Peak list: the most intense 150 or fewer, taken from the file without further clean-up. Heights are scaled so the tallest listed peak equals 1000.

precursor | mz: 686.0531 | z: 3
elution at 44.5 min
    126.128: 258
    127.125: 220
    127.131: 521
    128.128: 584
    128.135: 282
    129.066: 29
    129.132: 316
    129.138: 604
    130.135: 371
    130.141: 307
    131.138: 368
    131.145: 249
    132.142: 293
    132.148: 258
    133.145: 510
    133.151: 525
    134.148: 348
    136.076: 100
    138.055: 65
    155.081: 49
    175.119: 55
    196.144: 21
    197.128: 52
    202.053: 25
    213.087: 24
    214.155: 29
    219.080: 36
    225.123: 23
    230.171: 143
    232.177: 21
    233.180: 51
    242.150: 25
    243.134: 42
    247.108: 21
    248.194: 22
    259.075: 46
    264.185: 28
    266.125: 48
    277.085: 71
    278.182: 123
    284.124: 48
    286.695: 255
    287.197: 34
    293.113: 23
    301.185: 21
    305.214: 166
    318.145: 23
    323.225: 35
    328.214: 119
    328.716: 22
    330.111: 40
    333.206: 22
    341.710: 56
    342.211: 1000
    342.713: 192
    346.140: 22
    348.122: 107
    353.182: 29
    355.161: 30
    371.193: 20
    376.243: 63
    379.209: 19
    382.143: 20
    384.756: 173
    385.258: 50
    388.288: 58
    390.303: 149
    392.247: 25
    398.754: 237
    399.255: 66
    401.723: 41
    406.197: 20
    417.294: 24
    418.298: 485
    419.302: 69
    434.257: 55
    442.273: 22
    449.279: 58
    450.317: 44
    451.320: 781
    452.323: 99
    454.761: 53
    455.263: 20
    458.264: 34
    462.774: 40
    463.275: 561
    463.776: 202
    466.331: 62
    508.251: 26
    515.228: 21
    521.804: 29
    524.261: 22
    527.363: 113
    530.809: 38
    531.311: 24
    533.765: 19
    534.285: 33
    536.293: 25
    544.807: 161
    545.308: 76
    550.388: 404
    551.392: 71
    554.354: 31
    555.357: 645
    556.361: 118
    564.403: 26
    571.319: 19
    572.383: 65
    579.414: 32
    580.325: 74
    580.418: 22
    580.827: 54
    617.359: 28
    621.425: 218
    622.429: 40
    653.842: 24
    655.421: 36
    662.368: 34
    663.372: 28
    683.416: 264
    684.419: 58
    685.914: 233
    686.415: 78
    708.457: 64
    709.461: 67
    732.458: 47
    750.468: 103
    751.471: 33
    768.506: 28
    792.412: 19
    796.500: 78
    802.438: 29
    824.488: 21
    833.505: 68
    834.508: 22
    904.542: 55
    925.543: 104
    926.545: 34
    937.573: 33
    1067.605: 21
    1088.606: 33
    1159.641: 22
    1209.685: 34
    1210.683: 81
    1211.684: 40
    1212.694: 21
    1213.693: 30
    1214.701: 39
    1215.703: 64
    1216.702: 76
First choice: [+304.2071]-IHQIEYAM[+15.9949]EAVK[+304.2071] [very strong]
Error: +2.7 ppm
Backbone bonds with an ion: 11 of 11
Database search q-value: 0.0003
From protein: Proteasome subunit alpha type-1 (Psma1, P18420)
Location: 19-30
Measured neutral mass: 2055.137 Da
Fragment ions:
reporter ion 126.128
reporter ion 127.125
reporter ion 127.131
reporter ion 128.128
reporter ion 128.135
reporter ion 129.132
reporter ion 129.138
reporter ion 130.135
reporter ion 130.141
reporter ion 131.138
reporter ion 131.145
reporter ion 132.142
reporter ion 132.148
reporter ion 133.145
reporter ion 133.151
reporter ion 134.148
Y immonium 136.076
int(QI-CO) 214.155
int(AM[+15.9949]) 219.080
int(IE-H2O) 225.123
int(QI) 242.150
int(IE) 243.134
int(M[+15.9949]E-H2O) 259.075
int(HQ) 266.125
int(M[+15.9949]E) 277.085
b2(2+) 278.182
int(EY) 293.113
whole tag 305.214
int(AM[+15.9949]E-H2O) 330.111
b3-H2O(2+) 333.206
b3(2+) 342.211
b3(2+) 13C 342.713
int(AM[+15.9949]E) 348.122
int(QIE-H2O) 353.182
int(QIE) 371.193
int(HQI) 379.209
int(YAM[+15.9949]) 382.143
a1 390.303
b4(2+) 398.754
b4(2+) 13C 399.255
int(IEY) 406.197
b1 418.298
b1 13C 419.302
y1 451.320
y1 13C 452.323
b5-NH3(2+) 454.761
b5-NH3(2+) 13C 455.263
b5(2+) 463.275
b5(2+) 13C 463.776
int(HQIE) 508.251
a2 527.363
b6-NH3(2+) 536.293
b6(2+) 544.807
b6(2+) 13C 545.308
y2 550.388
y2 13C 551.392
b2 555.357
b2 13C 556.361
b7-H2O(2+) 571.319
b7(2+) 580.325
b7(2+) 13C 580.827
y3 621.425
y3 13C 622.429
b8(2+) 653.842
a3 655.421
b3 683.416
b3 13C 684.419
y4-H2O 732.458
y4 750.468
y4 13C 751.471
a4 768.506
b4 796.500
y5-CH4SO 833.505
y5-CH4SO 13C 834.508
y6-CH4SO 904.542
b5 925.543
b5 13C 926.545
y7-CH4SO 1067.605
b6 1088.606
b7 1159.641

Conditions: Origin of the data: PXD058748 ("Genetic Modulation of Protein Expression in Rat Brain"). The material is from Rattus norvegicus. The sample: material: whole brain. Digest: trypsin. Spectra from Orbitrap Fusion, fragmentation method HCD.